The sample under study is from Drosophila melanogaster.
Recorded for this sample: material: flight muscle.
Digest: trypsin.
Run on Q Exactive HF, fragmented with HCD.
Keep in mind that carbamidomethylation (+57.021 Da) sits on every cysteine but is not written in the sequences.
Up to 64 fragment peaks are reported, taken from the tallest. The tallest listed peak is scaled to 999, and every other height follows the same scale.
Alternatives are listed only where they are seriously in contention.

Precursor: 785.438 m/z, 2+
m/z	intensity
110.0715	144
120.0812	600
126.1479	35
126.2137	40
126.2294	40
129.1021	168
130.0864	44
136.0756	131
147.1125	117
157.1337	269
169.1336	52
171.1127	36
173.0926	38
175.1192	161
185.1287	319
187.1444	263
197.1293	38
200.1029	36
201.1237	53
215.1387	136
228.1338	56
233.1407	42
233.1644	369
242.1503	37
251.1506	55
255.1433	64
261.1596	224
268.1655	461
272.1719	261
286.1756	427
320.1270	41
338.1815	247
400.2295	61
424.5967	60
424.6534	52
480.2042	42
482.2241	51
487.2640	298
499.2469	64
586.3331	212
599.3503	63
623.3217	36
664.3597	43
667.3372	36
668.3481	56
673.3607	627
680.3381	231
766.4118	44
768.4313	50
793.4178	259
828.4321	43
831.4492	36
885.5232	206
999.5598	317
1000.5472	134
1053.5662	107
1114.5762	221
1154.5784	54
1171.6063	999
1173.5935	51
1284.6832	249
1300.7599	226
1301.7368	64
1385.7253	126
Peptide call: ALTLGDNVLSVSQPR (prob. 0.90)
Molecular formula: C67H116N20O23; Monoisotopic mass: 1568.8522 Da; Matched intensity: 59%; Cleavages seen: 12 of 14; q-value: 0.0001; Protein's organism: Drosophila melanogaster
Explained peaks: 157.1337 a2, 171.1127 int. LG, 175.1192 y1, 185.1287 b2, 187.1444 int. LT-28, 197.1293 int. LT-18, 201.1237 int. LS, 215.1387 int. LT, 255.1433 y2-17, 268.1655 b3-18, 272.1719 y2, 286.1756 b3, 400.2295 y3, 487.2640 y4, 586.3331 y5, 667.3372 b7-18, 673.3607 y6, 766.4118 b8-18, 768.4313 y7-18, 885.5232 y8, 999.5598 y9, 1114.5762 y10, 1154.5784 y11-17, 1171.6063 y11, 1284.6832 y12, 1385.7253 y13